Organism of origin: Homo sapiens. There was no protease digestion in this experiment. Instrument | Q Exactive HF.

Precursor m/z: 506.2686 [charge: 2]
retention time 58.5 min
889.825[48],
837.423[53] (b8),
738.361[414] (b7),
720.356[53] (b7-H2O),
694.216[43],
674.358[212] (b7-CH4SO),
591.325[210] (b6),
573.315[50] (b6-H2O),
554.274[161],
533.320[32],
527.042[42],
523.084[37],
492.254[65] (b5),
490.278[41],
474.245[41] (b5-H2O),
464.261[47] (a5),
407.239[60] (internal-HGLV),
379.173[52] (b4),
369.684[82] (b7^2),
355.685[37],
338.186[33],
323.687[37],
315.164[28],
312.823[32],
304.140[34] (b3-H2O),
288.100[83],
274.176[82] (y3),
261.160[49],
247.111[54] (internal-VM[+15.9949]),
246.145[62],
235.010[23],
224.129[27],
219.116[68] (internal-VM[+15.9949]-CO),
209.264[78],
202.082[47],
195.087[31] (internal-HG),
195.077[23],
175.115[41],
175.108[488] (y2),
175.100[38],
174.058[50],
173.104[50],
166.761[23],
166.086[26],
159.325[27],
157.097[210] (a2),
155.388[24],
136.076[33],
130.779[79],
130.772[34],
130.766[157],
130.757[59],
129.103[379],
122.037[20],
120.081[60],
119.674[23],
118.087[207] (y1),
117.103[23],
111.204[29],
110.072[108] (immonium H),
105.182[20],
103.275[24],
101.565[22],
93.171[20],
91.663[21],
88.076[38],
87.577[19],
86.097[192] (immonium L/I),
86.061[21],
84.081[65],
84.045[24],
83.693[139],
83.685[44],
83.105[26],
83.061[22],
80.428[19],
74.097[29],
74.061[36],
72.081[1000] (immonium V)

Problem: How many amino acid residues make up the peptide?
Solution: Peptide length = 10 residues.

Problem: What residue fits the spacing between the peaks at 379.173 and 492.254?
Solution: The interval measures 113.081 and matches leucine or isoleucine (L/I), residue mass 113.084.

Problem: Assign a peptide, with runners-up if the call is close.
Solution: SPHGLVM[+15.9949]VGV, high